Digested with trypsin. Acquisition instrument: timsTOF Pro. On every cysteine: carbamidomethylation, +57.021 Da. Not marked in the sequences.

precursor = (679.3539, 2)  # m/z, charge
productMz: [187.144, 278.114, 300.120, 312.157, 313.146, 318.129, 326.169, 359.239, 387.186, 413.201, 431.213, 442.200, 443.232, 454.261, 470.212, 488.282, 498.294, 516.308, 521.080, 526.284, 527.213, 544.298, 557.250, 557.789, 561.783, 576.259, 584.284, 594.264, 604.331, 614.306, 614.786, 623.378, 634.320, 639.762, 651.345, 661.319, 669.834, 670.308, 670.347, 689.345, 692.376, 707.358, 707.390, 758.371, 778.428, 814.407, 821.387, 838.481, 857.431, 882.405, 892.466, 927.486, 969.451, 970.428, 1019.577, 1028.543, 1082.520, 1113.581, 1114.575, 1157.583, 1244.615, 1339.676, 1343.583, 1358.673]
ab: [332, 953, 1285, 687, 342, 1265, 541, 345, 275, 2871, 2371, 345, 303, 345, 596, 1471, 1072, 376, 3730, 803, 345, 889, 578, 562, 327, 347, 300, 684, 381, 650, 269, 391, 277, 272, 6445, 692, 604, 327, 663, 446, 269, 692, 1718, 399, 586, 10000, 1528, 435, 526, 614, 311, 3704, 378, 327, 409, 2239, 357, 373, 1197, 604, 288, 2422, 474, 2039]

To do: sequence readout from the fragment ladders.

The 2+ precursor at m/z 679.3539 corresponds to a neutral mass of 1356.693 Da.

y series read C-terminus first; origin at water plus a proton (19.018):
y(n) 359.239: +340.221 = a gap that this step does not resolve
y(n) 488.282: +129.043 = E
y(n) 651.345: +163.063 = Y
y(n) 814.407: +163.062 = Y
y(n) 927.486: +113.079 = L/I
y(n) 1028.543: +101.057 = T
y(n) 1157.583: +129.040 = E
y(n) 1244.615: +87.032 = S
From the last y ion to the whole peptide (MH+): 113.09 = L/I

From the N-terminus, the b series, with one proton (1.007) as its origin:
b(n) 431.213: +430.206 = a gap that this step does not resolve
b(n) 544.298: +113.085 = L/I
b(n) 707.358: +163.060 = Y

Sequence with mass gaps: LSETLYYE{340.221}. L stands for leucine or isoleucine, which have the same mass.

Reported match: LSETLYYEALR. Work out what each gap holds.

340.221 Da is ALR, whose residues add up to 340.222.
Peptide mass: 1356.693 Da (calculated).

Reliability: 0.99
Ion assignments: 300.120 (internal-SET-H2O) | 312.157 (b3-H2O) | 318.129 (internal-SET) | 359.239 (y3) | 413.201 (b4-H2O) | 431.213 (b4) | 488.282 (y4) | 526.284 (b5-H2O) | 527.213 (internal-YYEA) | 544.298 (b5) | 634.320 (y5-NH3) | 651.345 (y5) | 670.347 (p-H2O 2+) | 689.345 (b6-H2O) | 707.358 (b6) | 814.407 (y6) | 927.486 (y7) | 1028.543 (y8) | 1157.583 (y9) | 1244.615 (y10)